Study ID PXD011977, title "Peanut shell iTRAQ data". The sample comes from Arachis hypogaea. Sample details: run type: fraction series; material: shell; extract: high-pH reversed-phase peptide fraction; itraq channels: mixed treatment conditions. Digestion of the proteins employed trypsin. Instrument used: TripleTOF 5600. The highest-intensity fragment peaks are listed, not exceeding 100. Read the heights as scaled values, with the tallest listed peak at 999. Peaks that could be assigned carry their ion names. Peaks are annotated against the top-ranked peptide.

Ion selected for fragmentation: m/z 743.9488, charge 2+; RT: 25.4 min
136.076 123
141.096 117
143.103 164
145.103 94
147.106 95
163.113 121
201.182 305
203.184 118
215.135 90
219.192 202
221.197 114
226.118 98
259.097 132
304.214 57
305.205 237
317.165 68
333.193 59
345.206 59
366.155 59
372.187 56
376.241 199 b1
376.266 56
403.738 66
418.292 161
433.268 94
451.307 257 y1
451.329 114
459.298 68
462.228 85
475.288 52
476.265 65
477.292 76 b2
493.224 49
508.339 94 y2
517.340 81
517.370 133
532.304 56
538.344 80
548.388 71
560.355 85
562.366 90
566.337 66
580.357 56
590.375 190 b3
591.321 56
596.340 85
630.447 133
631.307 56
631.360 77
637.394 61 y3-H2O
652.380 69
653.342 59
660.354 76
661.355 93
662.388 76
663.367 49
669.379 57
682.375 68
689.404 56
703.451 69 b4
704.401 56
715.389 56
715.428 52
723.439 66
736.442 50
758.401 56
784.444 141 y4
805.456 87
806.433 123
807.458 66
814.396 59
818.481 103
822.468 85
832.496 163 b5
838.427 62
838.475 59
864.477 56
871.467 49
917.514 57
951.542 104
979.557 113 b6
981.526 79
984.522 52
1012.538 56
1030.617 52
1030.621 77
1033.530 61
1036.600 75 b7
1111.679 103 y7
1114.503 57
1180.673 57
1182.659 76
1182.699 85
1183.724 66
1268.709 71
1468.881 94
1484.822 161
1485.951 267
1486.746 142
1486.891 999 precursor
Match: (+304.21)-ATLLEFGK(+304.21)
P(correct): 90%
Elemental formula: C55[13C]14H115N15[15N]2O18 | Calculated mass: 1485.9016 Da | Cleavages seen: 7 of 7 | Protein: Uncharacterized protein (Ahy_A01g001768, A0A445EPD7) | Residues: 1066-1073 | Organism: Arachis hypogaea | Precursor neutral mass: 1485.883 Da | Order taken from the database: none